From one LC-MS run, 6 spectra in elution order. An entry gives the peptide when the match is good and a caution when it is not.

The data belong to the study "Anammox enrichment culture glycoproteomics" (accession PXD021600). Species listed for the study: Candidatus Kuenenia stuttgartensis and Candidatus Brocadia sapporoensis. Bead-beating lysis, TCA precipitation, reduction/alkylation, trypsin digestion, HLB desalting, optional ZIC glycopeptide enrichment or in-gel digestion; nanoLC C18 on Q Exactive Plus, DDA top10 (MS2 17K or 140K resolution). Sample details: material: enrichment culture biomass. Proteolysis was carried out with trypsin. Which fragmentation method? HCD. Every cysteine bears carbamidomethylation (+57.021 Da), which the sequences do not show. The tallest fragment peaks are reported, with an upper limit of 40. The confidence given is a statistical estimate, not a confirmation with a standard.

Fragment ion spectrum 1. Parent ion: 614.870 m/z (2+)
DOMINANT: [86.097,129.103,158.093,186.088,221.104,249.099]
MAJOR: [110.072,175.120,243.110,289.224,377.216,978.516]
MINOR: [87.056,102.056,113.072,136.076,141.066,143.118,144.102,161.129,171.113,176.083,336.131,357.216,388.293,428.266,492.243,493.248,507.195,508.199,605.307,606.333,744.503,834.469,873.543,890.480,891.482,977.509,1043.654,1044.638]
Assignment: NAGLEGSVIVKK[+14.0157]
Chance of being right: 85%
Peak labels: 186.088 = b2, 86.097 = immonium L/I, 158.093 = a2, 243.110 = b3, 289.224 = y2, 161.129 = y1, 873.543 = y8, 744.503 = y7, 143.118 = y1-H2O, 1043.654 = y10, 388.293 = y3, 428.266 = y8-H2O++, 102.056 = immonium E, 87.056 = a1, 357.216 = int. GSVI, 144.102 = y1-NH3

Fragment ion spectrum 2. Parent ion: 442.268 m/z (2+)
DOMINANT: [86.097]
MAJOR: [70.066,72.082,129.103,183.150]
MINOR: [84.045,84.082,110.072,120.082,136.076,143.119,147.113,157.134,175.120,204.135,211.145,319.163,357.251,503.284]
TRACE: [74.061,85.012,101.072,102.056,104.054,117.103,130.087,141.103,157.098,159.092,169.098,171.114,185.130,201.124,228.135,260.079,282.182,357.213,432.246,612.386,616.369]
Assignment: GIPIALN[+0.9840]GK
Chance of being right: 99%
Peak labels: 86.097 = immonium L/I, 70.066 = immonium P, 129.103 = y1-H2O, 183.150 = int. IP-CO, 143.119 = a2, 84.082 = immonium K-NH3, 147.113 = y1, 503.284 = y5, 204.135 = y2, 157.134 = int. IA-CO, 319.163 = y3, 211.145 = int. IP, 357.213 = y7++, 130.087 = y1-NH3, 282.182 = int. PIA, 185.130 = int. IA, 171.114 = b2, 616.369 = y6, 432.246 = y4

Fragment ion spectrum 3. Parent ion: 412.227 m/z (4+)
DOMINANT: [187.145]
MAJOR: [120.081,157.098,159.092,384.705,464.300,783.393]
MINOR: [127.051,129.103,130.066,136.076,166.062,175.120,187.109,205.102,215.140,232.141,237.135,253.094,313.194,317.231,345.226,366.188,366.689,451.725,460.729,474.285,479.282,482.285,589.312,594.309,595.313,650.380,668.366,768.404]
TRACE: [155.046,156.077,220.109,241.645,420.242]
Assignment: RKPGDVDVEWFK[+14.0157]R
Chance of being right: 40%
Peak labels: 159.092 = immonium W, 120.081 = immonium F, 464.300 = y3, 384.705 = b7++, 175.120 = y1, 650.380 = y4, 317.231 = y2, 768.404 = b7

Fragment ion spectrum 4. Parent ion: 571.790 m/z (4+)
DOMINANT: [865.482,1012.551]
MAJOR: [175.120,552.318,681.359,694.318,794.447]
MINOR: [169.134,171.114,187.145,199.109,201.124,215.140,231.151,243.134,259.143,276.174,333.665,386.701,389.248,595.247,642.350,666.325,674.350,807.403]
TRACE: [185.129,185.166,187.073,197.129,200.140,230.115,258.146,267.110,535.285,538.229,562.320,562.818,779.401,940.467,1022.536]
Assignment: AAEHEGVIEPTQELM[+15.9949]KDIEK via the M+1 peak
Chance of being right: 90%
Peak labels: 694.318 = b7, 595.247 = b6, 674.350 = y11++, 666.325 = a7, 807.403 = b8, 642.350 = y11-CH4SO++, 538.229 = b5, 258.146 = y2-H2O, 779.401 = y6

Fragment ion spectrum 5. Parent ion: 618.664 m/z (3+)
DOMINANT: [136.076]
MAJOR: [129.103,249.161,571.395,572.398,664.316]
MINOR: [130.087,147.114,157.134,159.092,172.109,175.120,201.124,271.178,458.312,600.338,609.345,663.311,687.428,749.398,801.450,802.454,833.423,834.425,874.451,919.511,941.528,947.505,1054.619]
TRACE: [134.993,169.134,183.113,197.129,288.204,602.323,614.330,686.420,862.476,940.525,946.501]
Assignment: VNVLAFATYPYPDNIR via the M+1 peak
Chance of being right: 45%
Runners-up: AVAGNGNAHKGKVQEM[+15.9949]VK (15%)
More than one sequence is compatible with the scan.
Peak labels, assuming the first: 136.076 = immonium Y, 175.120 = y1, 271.178 = y2-NH3, 874.451 = y7, 614.330 = y5, 288.204 = y2

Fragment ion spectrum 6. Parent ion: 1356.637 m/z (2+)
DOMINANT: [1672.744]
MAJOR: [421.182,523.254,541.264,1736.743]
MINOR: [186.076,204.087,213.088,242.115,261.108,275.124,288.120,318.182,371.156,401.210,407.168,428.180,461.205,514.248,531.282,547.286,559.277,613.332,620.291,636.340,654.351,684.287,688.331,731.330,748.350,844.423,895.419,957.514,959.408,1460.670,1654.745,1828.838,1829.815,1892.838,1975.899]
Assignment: GTTEGLIFGVPDFTSTEFQSSM[+15.9949]TDK via the M+1 peak
Chance of being right: 60%
Peak labels: 1672.744 = y15-CH4SO, 1736.743 = y15, 541.264 = b6-H2O, 654.351 = b7-H2O, 559.277 = b6, 895.419 = y8-CH4SO, 288.120 = int. TEG, 620.291 = y6-CH4SO, 684.287 = y6, 959.408 = y8, 1828.838 = y17-CH4SO, 531.282 = a6, 1460.670 = y13-CH4SO, 957.514 = b10-H2O, 1975.899 = y18-CH4SO, 242.115 = b3-H2O, 428.180 = b5-H2O, 371.156 = b4-H2O, 461.205 = int. PDFT, 748.350 = y7-CH4SO, 1892.838 = y17, 318.182 = int. IFG